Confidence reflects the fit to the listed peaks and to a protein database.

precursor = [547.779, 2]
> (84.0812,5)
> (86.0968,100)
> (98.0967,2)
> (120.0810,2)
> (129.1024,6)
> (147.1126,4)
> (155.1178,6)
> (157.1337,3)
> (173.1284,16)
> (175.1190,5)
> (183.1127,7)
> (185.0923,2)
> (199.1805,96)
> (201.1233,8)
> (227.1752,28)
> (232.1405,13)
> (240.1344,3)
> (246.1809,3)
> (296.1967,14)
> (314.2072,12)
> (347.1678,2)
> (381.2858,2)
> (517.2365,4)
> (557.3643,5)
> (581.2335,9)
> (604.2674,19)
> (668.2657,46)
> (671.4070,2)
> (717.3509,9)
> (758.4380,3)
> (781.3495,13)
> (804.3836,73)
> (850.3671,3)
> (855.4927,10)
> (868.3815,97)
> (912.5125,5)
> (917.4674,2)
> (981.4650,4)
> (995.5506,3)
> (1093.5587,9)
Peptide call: LISISSM(+15.99)DGR
Conf.: firm
Other contenders: -
Modified residues: oxidation on M7 | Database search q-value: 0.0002 | Neutral mass: 1093.543 Da
Ion assignments:
86.0968  imm. L/I
173.1284  internal-IS-28
175.1190  y1
183.1127  internal-IS-18
199.1805  a2
201.1233  internal-IS
227.1752  b2
232.1405  y2
296.1967  b3-18
314.2072  b3
347.1678  y3
517.2365  y5-64
581.2335  y5
604.2674  y6-64
668.2657  y6
717.3509  y7-64
781.3495  y7
804.3836  y8-64
850.3671  y8-18
868.3815  y8
917.4674  y9-64
981.4650  y9

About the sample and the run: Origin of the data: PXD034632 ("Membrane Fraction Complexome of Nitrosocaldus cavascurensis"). Source organism: Candidatus Nitrosocaldus cavascurensis. Conditions of this sample: material: cell membrane fraction; medium: freshwater medium with 1 mM ammonium chloride and 1 mM pyruvate; setting: bioreactor batch culture at 68 °C, pH 7.0; extract: n-dodecyl-beta-D-maltoside solubilized membrane proteins, blue-native PAGE gel bands. The digesting enzyme was trypsin. Measured on Q Exactive HF. The software merged each recognised isotope cluster into one peak at charge 1.